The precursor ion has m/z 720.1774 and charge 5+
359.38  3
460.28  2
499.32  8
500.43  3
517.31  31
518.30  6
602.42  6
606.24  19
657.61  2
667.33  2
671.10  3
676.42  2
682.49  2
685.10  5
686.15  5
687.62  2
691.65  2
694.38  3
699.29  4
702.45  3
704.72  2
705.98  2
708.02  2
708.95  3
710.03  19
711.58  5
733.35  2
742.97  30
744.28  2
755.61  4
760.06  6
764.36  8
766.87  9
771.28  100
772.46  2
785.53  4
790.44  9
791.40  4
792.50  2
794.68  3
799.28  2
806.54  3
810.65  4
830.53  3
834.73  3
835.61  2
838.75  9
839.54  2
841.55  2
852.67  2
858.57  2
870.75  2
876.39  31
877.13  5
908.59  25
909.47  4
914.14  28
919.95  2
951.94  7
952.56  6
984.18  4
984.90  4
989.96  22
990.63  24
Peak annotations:
- 359.38: y(3) +IAR
- 460.28: y(4) +T
- 517.31: y(5) +G
- 858.57: y(8) +NNL
- 742.97: y(21)³⁺
- 785.53: b(7)
- 838.75: b(23)³⁺
- 876.39: b(24)³⁺ +L
- 914.14: b(25)³⁺ +I
- 989.96: b(27)³⁺ +NN
- 499.32: y(5)-H2O
- 500.43: y(5)-H2O 13C
- 518.30: y(5) 13C
Putative IDs: {"IKADKDNHVLHVTDTGIGMTHNDLINNLGTIAR": "almost certain"}
Modified residues: none
Molecular formula: C153H254N48O50S
Theoretical neutral mass: 3595.8529 Da
Precursor error: -0.6 ppm
Bonds covered: 9 of 32
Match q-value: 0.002
Residues whose order the peaks leave open: I1-N7, H8-V12, T13-D23, I31-R33

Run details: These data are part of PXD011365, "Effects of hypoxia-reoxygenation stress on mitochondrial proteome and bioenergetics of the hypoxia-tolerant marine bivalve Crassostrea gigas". The biological material was derived from Magallana gigas. Digest: trypsin. Fragment tolerance: 0.5 m/z.